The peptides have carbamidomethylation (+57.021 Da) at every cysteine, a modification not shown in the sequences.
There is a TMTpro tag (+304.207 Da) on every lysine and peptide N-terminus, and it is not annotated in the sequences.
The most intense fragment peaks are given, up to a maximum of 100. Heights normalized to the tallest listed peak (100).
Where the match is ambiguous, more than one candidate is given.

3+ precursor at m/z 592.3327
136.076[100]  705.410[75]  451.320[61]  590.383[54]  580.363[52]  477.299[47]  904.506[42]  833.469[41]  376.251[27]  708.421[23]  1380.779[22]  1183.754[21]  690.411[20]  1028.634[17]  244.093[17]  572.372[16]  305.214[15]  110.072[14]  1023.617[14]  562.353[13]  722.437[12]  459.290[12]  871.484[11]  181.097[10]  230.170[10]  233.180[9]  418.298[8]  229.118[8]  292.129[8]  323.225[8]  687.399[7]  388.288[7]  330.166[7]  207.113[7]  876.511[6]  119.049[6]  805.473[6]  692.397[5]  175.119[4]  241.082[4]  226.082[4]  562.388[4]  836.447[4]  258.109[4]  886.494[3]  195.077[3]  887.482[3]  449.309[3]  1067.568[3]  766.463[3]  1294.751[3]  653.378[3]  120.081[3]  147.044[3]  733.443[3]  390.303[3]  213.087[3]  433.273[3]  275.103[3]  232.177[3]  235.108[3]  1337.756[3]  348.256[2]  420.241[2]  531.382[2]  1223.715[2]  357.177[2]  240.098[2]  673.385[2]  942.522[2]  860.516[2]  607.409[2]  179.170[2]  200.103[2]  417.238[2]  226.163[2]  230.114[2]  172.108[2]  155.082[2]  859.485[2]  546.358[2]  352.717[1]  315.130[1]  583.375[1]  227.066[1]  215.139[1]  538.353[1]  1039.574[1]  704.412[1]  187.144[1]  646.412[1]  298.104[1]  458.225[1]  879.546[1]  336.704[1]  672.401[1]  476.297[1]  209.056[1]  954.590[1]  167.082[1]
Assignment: ATLDQAYQEK
ID confidence: confident, 99%
Other contenders: -
Precursor mass error: +0.3 ppm; Matched intensity: 74%; Bond coverage: 9 of 9; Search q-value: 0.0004; Source protein: Nestin (NES, A0A9F2R6X5); Protein positions: 70-79; Stretches of unproven order: none
Annotation: 136.076 = imm(Y) | 172.108 = internal-QA-CO | 187.144 = internal-TL-CO | 200.103 = internal-QA | 207.113 = internal-AY-CO | 215.139 = internal-TL | 226.163 = y1 2+ | 229.118 = internal-LD | 230.114 = internal-QE-CO | 235.108 = internal-AY | 240.098 = internal-QE-H2O | 244.093 = internal-DQ | 258.109 = internal-QE | 292.129 = internal-YQ | 305.214 = intact tag | 315.130 = internal-DQA | 330.166 = internal-TLD | 348.256 = a1 | 357.177 = internal-LDQ | 376.251 = b1 | 449.309 = a2 | 451.320 = y1 | 458.225 = internal-TLDQ | 459.290 = b2-H2O | 477.299 = b2 | 562.353 = y2-H2O | 562.388 = a3 | 572.372 = b3-H2O | 580.363 = y2 | 590.383 = b3 | 687.399 = b4-H2O | 690.411 = y3-H2O | 705.410 = b4 | 708.421 = y3 | 805.473 = a5 | 833.469 = b5 | 871.484 = y4 | 876.511 = a6 | 886.494 = b6-H2O | 887.482 = b6-NH3 | 904.506 = b6 | 942.522 = y5 | 1039.574 = a7 | 1067.568 = b7

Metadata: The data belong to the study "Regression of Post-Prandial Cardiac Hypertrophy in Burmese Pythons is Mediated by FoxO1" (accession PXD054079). Sample from Python bivittatus. Sample details: material: heart ventricle tissue; mixed: pooled feeding timepoints (TMT multiplex). Digestion protease: trypsin. Note that the instrument was Q Exactive HF-X. Peaks come from MaxQuant's processed lists, in which most multiply charged fragments are given as 1+.